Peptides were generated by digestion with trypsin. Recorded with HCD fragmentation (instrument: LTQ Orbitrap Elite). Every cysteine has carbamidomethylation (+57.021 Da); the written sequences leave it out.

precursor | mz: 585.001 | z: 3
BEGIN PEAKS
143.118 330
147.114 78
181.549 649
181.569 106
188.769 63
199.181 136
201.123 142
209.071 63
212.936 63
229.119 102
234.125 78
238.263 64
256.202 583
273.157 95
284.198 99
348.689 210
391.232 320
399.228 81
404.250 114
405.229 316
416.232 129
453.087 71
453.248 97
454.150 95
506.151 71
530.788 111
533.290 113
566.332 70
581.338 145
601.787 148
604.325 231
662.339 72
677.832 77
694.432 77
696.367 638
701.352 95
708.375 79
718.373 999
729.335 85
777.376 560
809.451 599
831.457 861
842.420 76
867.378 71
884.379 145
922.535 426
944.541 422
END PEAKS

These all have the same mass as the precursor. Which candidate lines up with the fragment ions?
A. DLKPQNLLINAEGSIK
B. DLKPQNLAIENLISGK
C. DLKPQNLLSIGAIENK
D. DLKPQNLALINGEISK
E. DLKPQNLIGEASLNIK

(A)
The matched b and y ions number 14 for A, 8 for B, 10 for C, 8 for D and 10 for E.

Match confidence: 99%
Fragment assignments: y7+ = 718.373, y8+ = 831.457, b6+ = 696.367, b7+ = 809.451, b8+ = 922.535, y9+ = 944.541, b7++ = 405.229, y6+ = 604.325, b6++ = 348.689, a2+ = 201.123, y8++ = 416.232, y4+ = 404.250, y5+ = 533.290, b2+ = 229.119, internal-PQNL = 453.248, y7-NH3+ = 701.352, y1+ = 147.114, b10-H2O++ = 566.332